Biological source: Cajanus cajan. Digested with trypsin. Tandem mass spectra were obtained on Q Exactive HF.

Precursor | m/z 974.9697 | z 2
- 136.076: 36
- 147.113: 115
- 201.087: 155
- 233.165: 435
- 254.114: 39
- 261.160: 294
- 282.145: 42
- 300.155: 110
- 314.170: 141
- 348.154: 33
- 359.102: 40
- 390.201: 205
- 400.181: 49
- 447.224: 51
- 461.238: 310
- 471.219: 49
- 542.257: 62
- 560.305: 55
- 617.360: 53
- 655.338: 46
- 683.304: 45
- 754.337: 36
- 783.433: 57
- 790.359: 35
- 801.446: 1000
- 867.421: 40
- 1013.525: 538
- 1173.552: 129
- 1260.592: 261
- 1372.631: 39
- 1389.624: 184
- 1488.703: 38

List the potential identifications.
FIEAVESC[Carbamidomethyl]PDPSSQAALK - 99%

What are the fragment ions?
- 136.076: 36 none
- 147.113: 115 y_1
- 201.087: 155 EA internal
- 233.165: 435 a_2
- 254.114: 39 none
- 261.160: 294 b_2
- 282.145: 42 EAV-H2O internal
- 300.155: 110 EAV internal
- 314.170: 141 IEA internal
- 348.154: 33 none
- 359.102: 40 none
- 390.201: 205 b_3
- 400.181: 49 PSSQ internal
- 447.224: 51 none
- 461.238: 310 b_4
- 471.219: 49 PSSQA internal
- 542.257: 62 PSSQAA internal
- 560.305: 55 b_5
- 617.360: 53 y_6
- 655.338: 46 none
- 683.304: 45 none
- 754.337: 36 none
- 783.433: 57 y_8-H2O
- 790.359: 35 none
- 801.446: 1000 y_8
- 867.421: 40 none
- 1013.525: 538 y_10
- 1173.552: 129 y_11
- 1260.592: 261 y_12
- 1372.631: 39 none
- 1389.624: 184 y_13
- 1488.703: 38 y_14